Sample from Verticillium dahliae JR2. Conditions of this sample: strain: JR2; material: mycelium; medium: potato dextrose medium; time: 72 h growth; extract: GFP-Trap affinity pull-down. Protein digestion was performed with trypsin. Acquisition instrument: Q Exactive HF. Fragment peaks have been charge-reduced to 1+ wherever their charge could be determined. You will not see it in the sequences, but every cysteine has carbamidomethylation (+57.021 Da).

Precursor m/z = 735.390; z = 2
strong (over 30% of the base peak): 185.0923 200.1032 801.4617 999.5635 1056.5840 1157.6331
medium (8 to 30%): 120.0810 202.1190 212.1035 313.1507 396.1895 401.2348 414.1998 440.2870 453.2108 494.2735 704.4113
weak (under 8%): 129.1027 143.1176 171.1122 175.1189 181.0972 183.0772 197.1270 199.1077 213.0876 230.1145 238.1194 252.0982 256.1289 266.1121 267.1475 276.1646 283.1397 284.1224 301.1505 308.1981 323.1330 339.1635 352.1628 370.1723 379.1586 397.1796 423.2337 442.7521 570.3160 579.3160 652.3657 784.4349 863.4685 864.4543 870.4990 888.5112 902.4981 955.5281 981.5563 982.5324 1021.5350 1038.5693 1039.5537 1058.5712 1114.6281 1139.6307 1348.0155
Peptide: [Acetyl]-AAQTGPTPPIAFTR - 0.99
Cleavages seen: 10 of 13
Source protein: Tctex-1 family protein (BJF96_g7085, A0A2J8BXW4)
Residues: 2-15
Species: Verticillium dahliae
Assignments:
175.1189 → y1
276.1646 → y2
423.2337 → y3
494.2735 → y4
704.4113 → y6
801.4617 → y7
401.2348 → y7^2
999.5635 → y9
1056.5840 → y10
1157.6331 → y11
579.3160 → y11^2
185.0923 → b2
313.1507 → b3
414.1998 → b4
784.4349 → y7-17
442.7521 → y8-18^2
981.5563 → y9-18
982.5324 → y9-17
1038.5693 → y10-18
1039.5537 → y10-17
1139.6307 → y11-18
570.3160 → y11-18^2
396.1895 → b4-18
453.2108 → b5-18
171.1122 → internal-PT-28
181.0972 → internal-PT-18
199.1077 → internal-PT
200.1032 → internal-AQ
202.1190 → internal-QT-28
212.1035 → internal-QT-18
230.1145 → internal-QT
238.1194 → internal-TGP-18
256.1289 → internal-TGP
283.1397 → internal-AQT-18
301.1505 → internal-AQT
308.1981 → internal-PPI
120.0810 → imm. F